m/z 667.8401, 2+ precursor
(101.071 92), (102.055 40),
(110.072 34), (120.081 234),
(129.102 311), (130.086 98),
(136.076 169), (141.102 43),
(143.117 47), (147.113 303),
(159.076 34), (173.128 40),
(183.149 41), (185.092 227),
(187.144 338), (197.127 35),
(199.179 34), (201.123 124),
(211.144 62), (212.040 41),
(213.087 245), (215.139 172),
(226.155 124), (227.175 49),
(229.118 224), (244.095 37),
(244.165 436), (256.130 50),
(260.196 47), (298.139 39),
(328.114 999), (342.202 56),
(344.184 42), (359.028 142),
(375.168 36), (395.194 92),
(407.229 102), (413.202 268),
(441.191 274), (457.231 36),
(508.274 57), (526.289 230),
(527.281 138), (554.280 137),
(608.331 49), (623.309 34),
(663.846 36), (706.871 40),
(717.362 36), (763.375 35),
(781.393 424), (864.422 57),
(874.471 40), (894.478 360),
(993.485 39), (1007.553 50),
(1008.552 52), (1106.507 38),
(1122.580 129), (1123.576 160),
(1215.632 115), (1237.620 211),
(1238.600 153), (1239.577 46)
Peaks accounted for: {"129.10": "y1-H2O", "130.09": "y1-NH3", "136.08": "imm Y", "147.11": "y1", "185.09": "a2", "199.18": "internal-LL-CO", "201.12": "internal-DL-CO", "213.09": "b2", "226.16": "y2-H2O", "227.18": "internal-LL", "229.12": "internal-DL", "244.17": "y2", "328.11": "b3", "342.20": "internal-DLL", "375.17": "internal-IC(+57.02)T", "407.23": "y3", "413.20": "a4", "441.19": "b4", "457.23": "internal-DDLL", "508.27": "y4", "526.29": "a5", "554.28": "b5", "763.38": "y6-H2O", "781.39": "y6", "894.48": "y7", "1007.55": "y8", "1008.55": "y8 isotope", "1122.58": "y9", "1123.58": "y9 isotope", "1237.62": "y10"}
Shortlist:
#1 PDDLLIC(+57.02)TYPK	near certain
Mass error: +5.1 ppm
Matched intensity: 70%
Organism: Homo sapiens

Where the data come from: Source organism: Homo sapiens. Cleavage enzyme: trypsin. The data were collected using HCD fragmentation.